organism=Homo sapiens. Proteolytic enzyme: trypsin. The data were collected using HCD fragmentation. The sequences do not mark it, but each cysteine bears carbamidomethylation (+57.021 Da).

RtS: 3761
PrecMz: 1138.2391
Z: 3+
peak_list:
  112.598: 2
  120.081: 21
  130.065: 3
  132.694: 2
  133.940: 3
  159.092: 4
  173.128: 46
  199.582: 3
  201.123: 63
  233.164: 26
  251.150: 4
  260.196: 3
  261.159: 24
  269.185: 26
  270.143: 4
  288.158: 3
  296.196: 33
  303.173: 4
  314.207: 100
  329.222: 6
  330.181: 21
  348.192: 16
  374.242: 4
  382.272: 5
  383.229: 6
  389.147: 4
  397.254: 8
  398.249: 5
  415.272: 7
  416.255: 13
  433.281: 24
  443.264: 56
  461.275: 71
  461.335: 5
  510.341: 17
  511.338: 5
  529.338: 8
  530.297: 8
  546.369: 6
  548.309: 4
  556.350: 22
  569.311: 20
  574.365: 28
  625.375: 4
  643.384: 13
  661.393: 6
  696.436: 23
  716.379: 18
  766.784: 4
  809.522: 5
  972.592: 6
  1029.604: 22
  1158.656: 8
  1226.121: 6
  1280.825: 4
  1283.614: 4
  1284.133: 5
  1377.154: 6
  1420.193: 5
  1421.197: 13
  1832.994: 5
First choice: SLLFISWDGGDFGSVGSTEWLEGYLSVLHLK, 99%
Modifications: none; Mass error: -2.1 ppm; Intensity explained: 77%; Backbone bonds with an ion: 15 of 30; Protein match: Transferrin receptor protein 2 (TFR2, Q9UP52); Residues whose order the peaks leave open: S1-L2, G9-L21, S26-V27, L30-K31
Peaks accounted for: 120.08 [immonium F], 159.09 [immonium W], 173.13 [a2], 201.12 [b2], 233.16 [internal LF-CO], 251.15 [internal LH], 260.20 [y2], 261.16 [internal LF], 296.20 [b3-H2O], 314.21 [b3], 330.18 [internal FIS-H2O], 348.19 [internal FIS], 374.24 [internal LLF], 389.15 [internal SWD], 397.25 [y3], 433.28 [a4], 443.26 [b4-H2O], 461.28 [b4], 510.34 [y4], 556.35 [b5-H2O], 574.37 [b5], 643.38 [b6-H2O], 661.39 [b6], 696.44 [y6], 809.52 [y7], 972.59 [y8], 1029.60 [y9], 1158.66 [y10], 1226.12 [y23++], 1283.61 [y24++], 1420.19 [y26++]